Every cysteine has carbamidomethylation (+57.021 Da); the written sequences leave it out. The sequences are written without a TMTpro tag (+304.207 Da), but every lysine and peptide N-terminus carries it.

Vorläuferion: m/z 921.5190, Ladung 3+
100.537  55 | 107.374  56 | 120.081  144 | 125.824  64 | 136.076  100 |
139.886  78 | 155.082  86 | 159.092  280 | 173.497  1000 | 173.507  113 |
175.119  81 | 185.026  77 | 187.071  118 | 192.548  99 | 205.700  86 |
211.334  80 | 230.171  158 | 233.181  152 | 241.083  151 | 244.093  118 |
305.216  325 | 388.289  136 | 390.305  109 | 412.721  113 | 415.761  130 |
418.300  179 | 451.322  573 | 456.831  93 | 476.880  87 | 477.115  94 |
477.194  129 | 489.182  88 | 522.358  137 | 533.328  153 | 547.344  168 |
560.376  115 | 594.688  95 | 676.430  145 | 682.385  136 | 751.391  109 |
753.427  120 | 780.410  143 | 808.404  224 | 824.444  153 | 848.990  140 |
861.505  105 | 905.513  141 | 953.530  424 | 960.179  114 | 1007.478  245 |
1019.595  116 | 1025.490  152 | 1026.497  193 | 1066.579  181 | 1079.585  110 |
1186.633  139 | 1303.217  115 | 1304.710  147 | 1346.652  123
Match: LDFSGIEPDVKPFEEK [good, 90%]
Theoretical neutral mass: 2761.5360 Da; Explained intensity: 27%; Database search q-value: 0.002; Protein: Dedicator of cytokinesis protein 11 (Dock11, A2AF47); Organism: Mus musculus; Neutral mass: 2761.535 Da; Residues whose order the peaks leave open: F3-G5, I6-E7, P8-K11, P12-E15
Fragment matches: 451.322 = y1; 953.530 = y5; 848.990 = y9++; 418.300 = b1; 533.328 = b2; 824.444 = b5; 1066.579 = b7; 905.513 = b11++; 390.305 = a1; 120.081 = imm. F; 305.216 = intact tag

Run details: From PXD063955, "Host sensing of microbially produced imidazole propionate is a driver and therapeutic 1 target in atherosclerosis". Taxonomy: Mus musculus. Digestion enzyme: trypsin. Tandem mass spectra were obtained on Orbitrap Fusion by means of HCD fragmentation.